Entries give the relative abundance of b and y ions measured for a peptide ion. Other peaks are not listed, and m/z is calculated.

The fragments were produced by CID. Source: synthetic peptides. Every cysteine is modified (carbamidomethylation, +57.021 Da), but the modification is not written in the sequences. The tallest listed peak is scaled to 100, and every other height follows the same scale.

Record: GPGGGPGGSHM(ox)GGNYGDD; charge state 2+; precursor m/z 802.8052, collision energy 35
269.124 2 b4
326.146 5 b5
469.157 14 y4
480.220 3 b7
483.198 4 b12²⁺
537.242 3 b8
568.731 6 b14²⁺
583.199 3 y5
624.274 1 b9
640.221 10 y6
650.262 33 b15²⁺
668.747 5 y14²⁺
678.773 13 b16²⁺
697.242 16 y7
725.768 7 y16²⁺
736.286 100 b17²⁺
761.333 36 b10
774.294 8 y17²⁺
844.278 17 y8
908.368 15 b11
965.389 2 b12
981.337 10 y9
1022.411 4 b13
1068.369 5 y10
1125.390 4 y11
1136.454 12 b14
1182.412 2 y12
1279.464 17 y13
1336.486 3 y14
1450.529 3 y16

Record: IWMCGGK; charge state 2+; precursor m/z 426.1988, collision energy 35
261.156 1 y3
300.171 42 b2
369.657 3 y6²⁺
421.186 5 y4
552.227 100 y5
738.306 19 y6

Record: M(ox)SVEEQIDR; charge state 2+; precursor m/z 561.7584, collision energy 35
175.119 6 y1
235.075 24 b2
290.146 22 y2
334.143 39 b3
403.230 18 y3
444.725 9 y7²⁺
463.186 15 b4
531.289 24 y4
592.228 7 b5
660.331 42 y5
720.287 6 b6
789.374 100 y6
833.371 9 b7
888.442 39 y7
948.398 8 b8
975.474 8 y8

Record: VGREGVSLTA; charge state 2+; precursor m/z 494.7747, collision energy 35
191.103 42 y2
304.187 4 y3
313.198 6 b3
343.185 2 b7²⁺
391.219 16 y4
399.727 18 b8²⁺
442.241 34 b4
445.241 5 y9²⁺
450.251 100 b9²⁺
499.262 2 b5
598.331 43 b6
676.351 3 y7
685.363 15 b7
798.447 95 b8
832.452 1 y8
889.474 2 y9
899.495 2 b9